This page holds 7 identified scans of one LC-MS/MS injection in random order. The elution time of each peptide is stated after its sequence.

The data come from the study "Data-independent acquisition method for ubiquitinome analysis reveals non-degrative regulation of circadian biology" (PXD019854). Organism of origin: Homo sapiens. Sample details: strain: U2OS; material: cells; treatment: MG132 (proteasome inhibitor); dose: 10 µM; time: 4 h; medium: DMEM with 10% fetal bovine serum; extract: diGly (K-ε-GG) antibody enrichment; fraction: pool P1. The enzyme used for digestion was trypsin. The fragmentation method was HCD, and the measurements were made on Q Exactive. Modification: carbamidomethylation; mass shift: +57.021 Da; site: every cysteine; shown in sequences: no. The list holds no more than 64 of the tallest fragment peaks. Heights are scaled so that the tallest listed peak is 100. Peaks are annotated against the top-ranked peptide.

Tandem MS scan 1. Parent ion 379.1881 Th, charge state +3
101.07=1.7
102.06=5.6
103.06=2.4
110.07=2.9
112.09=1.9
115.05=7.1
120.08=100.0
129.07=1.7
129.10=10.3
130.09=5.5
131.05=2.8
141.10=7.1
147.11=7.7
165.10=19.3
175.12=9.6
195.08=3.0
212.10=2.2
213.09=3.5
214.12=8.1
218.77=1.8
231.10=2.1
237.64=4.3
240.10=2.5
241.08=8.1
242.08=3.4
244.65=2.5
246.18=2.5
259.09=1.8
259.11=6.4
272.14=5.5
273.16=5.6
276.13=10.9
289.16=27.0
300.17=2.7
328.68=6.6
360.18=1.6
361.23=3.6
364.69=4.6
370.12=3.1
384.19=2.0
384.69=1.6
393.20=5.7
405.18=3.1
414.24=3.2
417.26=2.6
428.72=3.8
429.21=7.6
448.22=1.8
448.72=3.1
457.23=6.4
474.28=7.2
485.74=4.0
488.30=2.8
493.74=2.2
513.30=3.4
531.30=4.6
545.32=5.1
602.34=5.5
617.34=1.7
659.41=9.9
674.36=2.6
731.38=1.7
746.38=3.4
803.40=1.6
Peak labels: 175.12 -> y_1, 289.16 -> y_2, 531.30 -> y_3, 602.34 -> y_4, 731.38 -> y_5, 276.13 -> b_2, 405.18 -> b_3, 272.14 -> y_2-NH3, 485.74 -> y_7-H2O 2+, 259.11 -> b_2-NH3, 231.10 -> int(EE-CO), 241.08 -> int(EE-H2O), 259.09 -> int(EE), 101.07 -> imm(Q), 102.06 -> imm(E), 112.09 -> imm(R-NH3), 120.08 -> imm(F)
Candidates, best first:
- FQEEAK[GG]NR: confident, 99%
tR = 13.0 min

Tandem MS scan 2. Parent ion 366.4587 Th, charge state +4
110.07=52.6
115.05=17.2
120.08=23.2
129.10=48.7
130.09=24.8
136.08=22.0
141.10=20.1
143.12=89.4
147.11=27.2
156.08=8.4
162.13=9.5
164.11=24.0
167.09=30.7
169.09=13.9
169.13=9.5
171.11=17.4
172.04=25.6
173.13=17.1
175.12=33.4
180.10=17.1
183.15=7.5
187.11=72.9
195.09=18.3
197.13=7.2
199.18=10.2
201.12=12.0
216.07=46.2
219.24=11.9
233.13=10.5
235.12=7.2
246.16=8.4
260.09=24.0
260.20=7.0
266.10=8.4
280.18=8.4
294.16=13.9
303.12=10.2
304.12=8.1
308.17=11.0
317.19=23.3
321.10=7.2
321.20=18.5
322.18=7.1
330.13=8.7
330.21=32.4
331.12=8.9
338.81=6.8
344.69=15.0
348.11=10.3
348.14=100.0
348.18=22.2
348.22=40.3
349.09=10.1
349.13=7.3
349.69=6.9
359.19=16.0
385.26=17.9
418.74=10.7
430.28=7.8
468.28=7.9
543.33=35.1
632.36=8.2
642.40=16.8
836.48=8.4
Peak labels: 175.12 -> y_1, 385.26 -> y_3, 543.33 -> y_5, 642.40 -> y_6, 836.48 -> y_8, 418.74 -> y_8 2+, 468.28 -> y_9 2+, 171.11 -> b_2, 143.12 -> a_2, 294.16 -> int(VGH), 110.07 -> imm(H)
Candidates, best first:
- AVDK[GG]VGHVGTPLR: confident, 99%
tR = 35.7 min

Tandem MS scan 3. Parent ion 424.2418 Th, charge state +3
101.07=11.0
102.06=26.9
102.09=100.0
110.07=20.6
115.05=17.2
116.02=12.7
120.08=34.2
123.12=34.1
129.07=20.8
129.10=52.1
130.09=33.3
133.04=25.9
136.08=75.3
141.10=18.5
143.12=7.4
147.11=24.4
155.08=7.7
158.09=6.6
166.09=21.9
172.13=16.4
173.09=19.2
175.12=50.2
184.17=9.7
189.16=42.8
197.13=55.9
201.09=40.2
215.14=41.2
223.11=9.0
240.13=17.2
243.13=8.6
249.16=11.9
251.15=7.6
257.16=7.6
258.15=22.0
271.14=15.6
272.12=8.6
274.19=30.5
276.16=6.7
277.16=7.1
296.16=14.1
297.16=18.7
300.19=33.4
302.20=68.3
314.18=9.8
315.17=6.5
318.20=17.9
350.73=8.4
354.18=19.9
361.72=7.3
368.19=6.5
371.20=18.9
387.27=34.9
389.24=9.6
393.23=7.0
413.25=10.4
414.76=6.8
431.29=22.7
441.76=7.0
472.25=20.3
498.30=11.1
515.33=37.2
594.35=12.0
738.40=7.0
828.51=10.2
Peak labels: 175.12 -> y_1, 274.19 -> y_2, 387.27 -> y_3, 515.33 -> y_4, 828.51 -> y_6, 414.76 -> y_6 2+, 243.13 -> b_2, 158.09 -> y_1-NH3, 257.16 -> y_2-NH3, 498.30 -> y_4-NH3, 296.16 -> b_3-H2O, 102.06 -> a_1, 215.14 -> a_2, 272.12 -> int(AEA), 101.07 -> imm(Q)
Candidates, best first:
- EIAEAK[GG]QIVR: confident, 99%
tR = 35.5 min

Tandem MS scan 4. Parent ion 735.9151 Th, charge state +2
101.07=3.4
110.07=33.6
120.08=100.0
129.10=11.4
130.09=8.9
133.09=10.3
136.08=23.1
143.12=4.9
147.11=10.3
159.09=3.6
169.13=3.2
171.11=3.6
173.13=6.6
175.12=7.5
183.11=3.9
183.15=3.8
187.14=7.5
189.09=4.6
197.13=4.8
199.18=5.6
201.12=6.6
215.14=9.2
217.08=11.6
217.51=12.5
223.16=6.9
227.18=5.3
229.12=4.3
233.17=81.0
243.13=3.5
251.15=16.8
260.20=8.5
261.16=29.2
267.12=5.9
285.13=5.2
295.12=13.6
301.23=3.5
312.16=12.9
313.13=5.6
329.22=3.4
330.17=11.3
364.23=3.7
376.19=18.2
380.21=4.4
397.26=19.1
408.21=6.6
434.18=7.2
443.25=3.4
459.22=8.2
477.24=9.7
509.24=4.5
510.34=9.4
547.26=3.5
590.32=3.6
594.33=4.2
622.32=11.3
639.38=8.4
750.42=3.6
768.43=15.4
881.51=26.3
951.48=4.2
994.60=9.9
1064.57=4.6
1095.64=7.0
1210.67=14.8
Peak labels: 147.11 -> y_1, 260.20 -> y_2, 397.26 -> y_3, 510.34 -> y_4, 639.38 -> y_5, 768.43 -> y_6, 881.51 -> y_7, 994.60 -> y_8, 1095.64 -> y_9, 1210.67 -> y_10, 261.16 -> b_2, 376.19 -> b_3, 477.24 -> b_4, 590.32 -> b_5, 129.10 -> y_1-H2O, 130.09 -> y_1-NH3, 750.42 -> y_6-H2O, 459.22 -> b_4-H2O, 233.17 -> a_2, 187.14 -> int(TL-CO), 189.09 -> int(DT-CO), 197.13 -> int(TL-H2O), 199.18 -> int(LL-CO), 201.12 -> int(LD-CO), 215.14 -> int(TL), 217.08 -> int(DT), 223.16 -> int(LH-CO), 227.18 -> int(LL), 229.12 -> int(LD), 243.13 -> int(LE), 251.15 -> int(LH), 312.16 -> int(LDT-H2O), 330.17 -> int(LDT), 364.23 -> int(LHL), 443.25 -> int(LDTL), 509.24 -> int(EELH), 110.07 -> imm(H), 120.08 -> imm(F)
Candidates, best first:
- FLDTLLEELHLK: confident, 99%
tR = 95.9 min

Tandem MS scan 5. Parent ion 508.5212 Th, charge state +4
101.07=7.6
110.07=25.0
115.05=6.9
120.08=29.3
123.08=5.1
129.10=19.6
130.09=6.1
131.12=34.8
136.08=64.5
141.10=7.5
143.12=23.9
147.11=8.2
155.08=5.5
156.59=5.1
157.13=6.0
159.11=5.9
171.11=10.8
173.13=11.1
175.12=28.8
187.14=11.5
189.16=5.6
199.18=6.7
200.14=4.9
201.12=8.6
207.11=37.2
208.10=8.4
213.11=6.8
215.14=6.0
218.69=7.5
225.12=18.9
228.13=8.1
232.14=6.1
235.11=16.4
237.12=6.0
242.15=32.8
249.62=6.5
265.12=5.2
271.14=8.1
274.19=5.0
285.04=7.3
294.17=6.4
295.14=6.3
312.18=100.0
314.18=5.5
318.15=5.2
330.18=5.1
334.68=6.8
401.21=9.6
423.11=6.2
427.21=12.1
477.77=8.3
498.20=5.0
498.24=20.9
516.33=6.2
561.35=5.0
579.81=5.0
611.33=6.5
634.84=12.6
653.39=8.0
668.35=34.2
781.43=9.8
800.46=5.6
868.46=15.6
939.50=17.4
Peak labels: 175.12 -> y_1, 312.18 -> y_2, 156.59 -> y_2 2+, 427.21 -> y_3, 498.24 -> y_4, 249.62 -> y_4 2+, 611.33 -> y_5, 668.35 -> y_6, 334.68 -> y_6 2+, 781.43 -> y_7, 868.46 -> y_8, 939.50 -> y_9, 634.84 -> y_11 2+, 242.15 -> b_2, 294.17 -> y_2-H2O, 225.12 -> b_2-NH3, 143.12 -> int(LG-CO), 171.11 -> int(LG), 173.13 -> int(SL-CO), 201.12 -> int(SL), 207.11 -> int(AY-CO), 235.11 -> int(AY), 237.12 -> int(YT-CO), 265.12 -> int(YT), 314.18 -> int(K[GG]A), 330.18 -> int(SK[GG]), 401.21 -> int(SK[GG]A), 101.07 -> imm(Q), 110.07 -> imm(H), 136.08 -> imm(Y)
Candidates, best first:
- LQAYTSVSK[GG]ASLGLADHR: confident, 99%
tR = 59.7 min

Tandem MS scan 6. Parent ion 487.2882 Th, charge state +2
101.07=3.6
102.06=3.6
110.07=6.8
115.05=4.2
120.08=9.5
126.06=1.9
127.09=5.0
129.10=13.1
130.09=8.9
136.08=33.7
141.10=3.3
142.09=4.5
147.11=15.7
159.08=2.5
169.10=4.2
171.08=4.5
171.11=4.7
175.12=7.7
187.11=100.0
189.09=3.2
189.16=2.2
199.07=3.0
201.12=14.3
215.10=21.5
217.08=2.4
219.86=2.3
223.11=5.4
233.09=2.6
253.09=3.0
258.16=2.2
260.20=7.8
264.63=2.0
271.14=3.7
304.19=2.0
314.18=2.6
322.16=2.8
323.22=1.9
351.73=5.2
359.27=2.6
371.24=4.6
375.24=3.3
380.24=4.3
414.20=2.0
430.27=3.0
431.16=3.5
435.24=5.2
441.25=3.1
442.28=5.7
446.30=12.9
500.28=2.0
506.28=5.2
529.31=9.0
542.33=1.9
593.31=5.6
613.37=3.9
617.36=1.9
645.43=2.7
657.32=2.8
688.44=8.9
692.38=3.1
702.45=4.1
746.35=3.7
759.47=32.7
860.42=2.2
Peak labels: 147.11 -> y_1, 260.20 -> y_2, 359.27 -> y_3, 446.30 -> y_4, 688.44 -> y_5, 759.47 -> y_6, 380.24 -> y_6 2+, 215.10 -> b_2, 129.10 -> y_1-H2O, 130.09 -> y_1-NH3, 187.11 -> a_2, 171.11 -> int(VA), 314.18 -> int(AK[GG]), 500.28 -> int(VAK[GG]S), 542.33 -> int(K[GG]SVL)
Candidates, best first:
- DVAK[GG]SVLK: confident, 99%
tR = 27.4 min

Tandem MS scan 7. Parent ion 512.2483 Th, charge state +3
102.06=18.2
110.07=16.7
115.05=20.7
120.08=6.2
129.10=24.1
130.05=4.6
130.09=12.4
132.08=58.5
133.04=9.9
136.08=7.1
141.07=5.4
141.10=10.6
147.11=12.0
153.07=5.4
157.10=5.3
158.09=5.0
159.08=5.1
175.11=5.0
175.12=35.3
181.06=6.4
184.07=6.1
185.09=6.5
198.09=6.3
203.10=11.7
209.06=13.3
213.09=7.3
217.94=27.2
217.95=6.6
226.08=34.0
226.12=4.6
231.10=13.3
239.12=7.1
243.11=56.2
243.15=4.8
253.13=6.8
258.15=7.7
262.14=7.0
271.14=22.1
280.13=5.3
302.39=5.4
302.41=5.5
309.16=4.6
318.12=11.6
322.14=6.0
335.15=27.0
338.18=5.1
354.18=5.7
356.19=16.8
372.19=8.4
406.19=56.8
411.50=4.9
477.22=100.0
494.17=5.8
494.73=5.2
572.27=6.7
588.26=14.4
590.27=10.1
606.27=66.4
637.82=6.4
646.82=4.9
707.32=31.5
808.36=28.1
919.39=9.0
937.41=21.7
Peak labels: 175.12 -> y_1, 335.15 -> y_2, 406.19 -> y_3, 477.22 -> y_4, 239.12 -> y_4 2+, 606.27 -> y_5, 707.32 -> y_6, 808.36 -> y_7, 937.41 -> y_8, 590.27 -> y_9 2+, 646.82 -> y_10 2+, 243.11 -> b_2, 356.19 -> b_3, 158.09 -> y_1-NH3, 318.12 -> y_2-NH3, 588.26 -> y_5-H2O, 919.39 -> y_8-H2O, 637.82 -> y_10-H2O 2+, 226.08 -> b_2-NH3, 338.18 -> b_3-H2O, 175.11 -> int(TT-CO), 185.09 -> int(TT-H2O), 203.10 -> int(TT), 213.09 -> int(ET-H2O), 231.10 -> int(ET), 354.18 -> int(K[GG]E-H2O), 372.19 -> int(K[GG]E), 102.06 -> imm(E), 133.04 -> imm(C(cam))
Candidates, best first:
- NQLK[GG]ETTEAACR: confident, 99%
tR = 20.0 min